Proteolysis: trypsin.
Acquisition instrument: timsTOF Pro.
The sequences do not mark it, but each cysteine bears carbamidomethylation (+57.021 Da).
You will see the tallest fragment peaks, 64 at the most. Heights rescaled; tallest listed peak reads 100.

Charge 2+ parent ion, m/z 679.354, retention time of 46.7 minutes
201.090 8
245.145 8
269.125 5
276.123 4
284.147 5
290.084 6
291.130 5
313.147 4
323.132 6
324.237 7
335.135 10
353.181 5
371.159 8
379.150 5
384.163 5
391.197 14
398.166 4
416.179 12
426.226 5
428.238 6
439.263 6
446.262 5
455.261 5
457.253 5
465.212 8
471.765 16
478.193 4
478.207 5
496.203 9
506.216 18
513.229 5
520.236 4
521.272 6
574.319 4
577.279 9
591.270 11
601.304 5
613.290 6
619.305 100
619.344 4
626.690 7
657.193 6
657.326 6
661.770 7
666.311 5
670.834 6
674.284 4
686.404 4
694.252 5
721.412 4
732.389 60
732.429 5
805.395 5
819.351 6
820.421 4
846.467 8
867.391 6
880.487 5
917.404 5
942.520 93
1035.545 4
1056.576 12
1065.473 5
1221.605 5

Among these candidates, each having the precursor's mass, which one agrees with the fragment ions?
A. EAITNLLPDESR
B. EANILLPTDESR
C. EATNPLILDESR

Pick C, EATNPLILDESR.

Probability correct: 99%
Annotated peaks: 201.090 (b2) | 391.197 (y3) | 398.166 (b4-H2O) | 416.179 (b4) | 471.765 (y8^2) | 496.203 (b5-NH3) | 506.216 (y4) | 513.229 (b5) | 601.304 (y5-H2O) | 619.305 (y5) | 670.834 (precursor-NH3^2) | 732.389 (y6) | 942.520 (y8) | 1056.576 (y9)